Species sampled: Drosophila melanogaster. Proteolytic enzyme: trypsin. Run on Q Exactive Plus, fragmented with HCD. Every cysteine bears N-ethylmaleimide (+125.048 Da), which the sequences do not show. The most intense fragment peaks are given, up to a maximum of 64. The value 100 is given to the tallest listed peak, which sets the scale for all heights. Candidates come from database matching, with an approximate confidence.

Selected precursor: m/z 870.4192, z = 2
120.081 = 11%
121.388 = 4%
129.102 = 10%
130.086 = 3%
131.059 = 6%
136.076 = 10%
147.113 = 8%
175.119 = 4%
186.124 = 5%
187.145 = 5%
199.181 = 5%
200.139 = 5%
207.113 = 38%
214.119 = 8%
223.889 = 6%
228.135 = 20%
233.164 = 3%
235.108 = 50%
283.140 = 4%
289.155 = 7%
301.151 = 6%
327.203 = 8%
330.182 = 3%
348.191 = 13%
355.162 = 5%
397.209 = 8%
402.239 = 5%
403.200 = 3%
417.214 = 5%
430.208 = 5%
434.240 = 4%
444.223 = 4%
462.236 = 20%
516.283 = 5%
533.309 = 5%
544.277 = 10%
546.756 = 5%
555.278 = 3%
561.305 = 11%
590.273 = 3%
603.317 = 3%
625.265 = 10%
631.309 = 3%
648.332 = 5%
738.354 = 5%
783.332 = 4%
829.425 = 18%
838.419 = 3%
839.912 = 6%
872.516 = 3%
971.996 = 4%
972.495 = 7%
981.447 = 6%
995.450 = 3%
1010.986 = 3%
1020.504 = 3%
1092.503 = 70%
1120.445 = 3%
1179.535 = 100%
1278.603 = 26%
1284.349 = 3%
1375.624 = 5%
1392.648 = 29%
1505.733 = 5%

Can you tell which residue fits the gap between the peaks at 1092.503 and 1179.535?
Spacing 87.032 -> serine (S), residue mass 87.032.

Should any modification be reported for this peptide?
No, there is none to report.

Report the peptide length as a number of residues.
Peptide length = 14 residues.

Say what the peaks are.
147.113: y1 +K, 397.209: y3 +SY, 625.265: y4 +C, 738.354: y5 +I, 995.450: y7 +EQ, 1092.503: y8 +P, 546.756: y8++, 1179.535: y9 +S, 590.273: y9++, 1278.603: y10 +V, 1392.648: y11 +N, 1505.733: y12 +I, 235.108: b2 +SF, 348.191: b3 +I, 462.236: b4 +N, 561.305: b5 +V, 648.332: b6 +S, 129.102: y1-H2O, 130.086: y1-NH3, 1375.624: y11-NH3, 330.182: b3-H2O, 444.223: b4-H2O, 544.277: b5-NH3, 631.309: b6-NH3, 207.113: a2, 434.240: a4, 533.309: a5, 186.124: internal-NV-CO, 200.139: internal-IN-CO, 214.119: internal-NV, 228.135: internal-IN, 283.140: internal-NVS-H2O, 301.151: internal-NVS, 327.203: internal-INV, 355.162: internal-PEQ, 783.332: internal-PEQICS, 120.081: immonium F, 136.076: immonium Y

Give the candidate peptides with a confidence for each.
{"SFINVSPEQICSYK": "confident"}

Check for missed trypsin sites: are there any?
Missed sites: 0.